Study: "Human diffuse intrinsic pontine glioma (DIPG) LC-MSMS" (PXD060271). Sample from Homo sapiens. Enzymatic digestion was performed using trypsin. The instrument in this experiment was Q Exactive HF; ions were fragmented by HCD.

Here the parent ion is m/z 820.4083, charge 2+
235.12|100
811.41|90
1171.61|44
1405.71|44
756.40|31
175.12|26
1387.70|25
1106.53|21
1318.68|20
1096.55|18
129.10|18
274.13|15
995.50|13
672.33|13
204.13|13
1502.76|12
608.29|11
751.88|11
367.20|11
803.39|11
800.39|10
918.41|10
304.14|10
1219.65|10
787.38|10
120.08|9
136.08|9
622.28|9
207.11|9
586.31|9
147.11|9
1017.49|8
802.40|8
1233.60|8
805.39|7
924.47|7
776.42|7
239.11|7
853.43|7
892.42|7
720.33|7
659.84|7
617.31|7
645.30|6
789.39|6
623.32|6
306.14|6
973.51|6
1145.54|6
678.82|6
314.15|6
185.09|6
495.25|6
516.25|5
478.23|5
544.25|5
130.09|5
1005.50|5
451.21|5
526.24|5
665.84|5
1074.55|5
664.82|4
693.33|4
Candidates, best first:
  SFATHTAAMVQQYGK - 90%
Modifications: none | Error: +12.0 ppm | Share of listed intensity explained: 32% | From protein: Nuclear receptor coactivator 7 (NCOA7, Q8NI08) | Location: 670-684 | Residues whose order the peaks leave open: S1-F2
Fragment ions: 120.08 is imm(F) | 129.10 is y1-H2O | 130.09 is y1-NH3 | 136.08 is imm(Y) | 147.11 is y1 | 204.13 is y2 | 207.11 is a2 | 239.11 is internal TH | 306.14 is b3 | 367.20 is y3 | 478.23 is y4-NH3 | 495.25 is y4 | 516.25 is a5 | 526.24 is b5-H2O | 544.25 is b5 | 617.31 is y11++ | 623.32 is y5 | 645.30 is b6 | 787.38 is b8 | 853.43 is y7 | 918.41 is b9 | 924.47 is y8 | 995.50 is y9 | 1017.49 is b10 | 1096.55 is y10 | 1145.54 is b11 | 1233.60 is y11 | 1405.71 is y13